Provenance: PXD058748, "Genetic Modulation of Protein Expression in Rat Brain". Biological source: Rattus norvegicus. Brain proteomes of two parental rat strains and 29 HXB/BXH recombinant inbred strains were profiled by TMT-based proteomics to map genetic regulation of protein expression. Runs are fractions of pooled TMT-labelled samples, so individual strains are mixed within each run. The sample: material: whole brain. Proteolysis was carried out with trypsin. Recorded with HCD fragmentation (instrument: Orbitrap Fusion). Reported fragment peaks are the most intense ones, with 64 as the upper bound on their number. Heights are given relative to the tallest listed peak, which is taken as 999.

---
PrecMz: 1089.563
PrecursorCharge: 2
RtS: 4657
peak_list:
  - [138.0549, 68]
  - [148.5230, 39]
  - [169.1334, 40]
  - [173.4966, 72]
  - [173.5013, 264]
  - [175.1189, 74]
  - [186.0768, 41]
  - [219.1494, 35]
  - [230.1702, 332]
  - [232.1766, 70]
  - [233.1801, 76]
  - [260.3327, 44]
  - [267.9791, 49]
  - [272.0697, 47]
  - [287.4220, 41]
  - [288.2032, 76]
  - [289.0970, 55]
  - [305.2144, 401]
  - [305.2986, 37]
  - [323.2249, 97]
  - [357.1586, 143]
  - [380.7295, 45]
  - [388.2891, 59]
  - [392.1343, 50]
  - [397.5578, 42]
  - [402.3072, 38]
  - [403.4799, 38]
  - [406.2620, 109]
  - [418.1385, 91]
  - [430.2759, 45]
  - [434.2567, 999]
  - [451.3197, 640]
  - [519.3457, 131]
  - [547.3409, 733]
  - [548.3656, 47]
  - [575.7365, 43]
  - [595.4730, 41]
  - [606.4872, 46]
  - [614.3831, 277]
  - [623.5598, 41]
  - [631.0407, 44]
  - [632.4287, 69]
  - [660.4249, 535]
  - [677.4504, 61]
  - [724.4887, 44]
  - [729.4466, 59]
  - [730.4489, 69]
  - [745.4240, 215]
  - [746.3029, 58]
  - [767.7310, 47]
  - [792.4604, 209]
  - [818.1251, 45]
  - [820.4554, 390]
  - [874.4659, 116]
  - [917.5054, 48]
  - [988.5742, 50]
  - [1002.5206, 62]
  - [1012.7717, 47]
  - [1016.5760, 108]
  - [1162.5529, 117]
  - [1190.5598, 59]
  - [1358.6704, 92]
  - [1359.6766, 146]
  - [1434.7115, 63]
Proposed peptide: (+304.21)-ELLC(+57.02)PVC(+57.02)QEMYK(+304.21) (confidence 99%)
Elemental formula: C83[13C]14H158N18[15N]4O27S3
Calculated monoisotopic mass: 2177.1180 Da
Matched intensity: 68%
Cleavages seen: 11 of 11
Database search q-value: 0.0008
Residues the ladder does not order: none
What each peak is: 289.10 (internal C(+57.02)Q) | 305.21 (cleaved tag) | 357.16 (internal C(+57.02)PV) | 406.26 (a(1)) | 418.14 (internal C(+57.02)QE) | 434.26 (b(1)) | 451.32 (y(1)) | 519.35 (a(2)) | 547.34 (b(2)) | 614.38 (y(2)) | 632.43 (a(3)) | 660.42 (b(3)) | 745.42 (y(3)) | 792.46 (a(4)) | 820.46 (b(4)) | 874.47 (y(4)) | 917.51 (b(5)) | 1002.52 (y(5)) | 1016.58 (b(6)) | 1162.55 (y(6)) | 1358.67 (y(8)) | 1359.68 (y(8) M+1)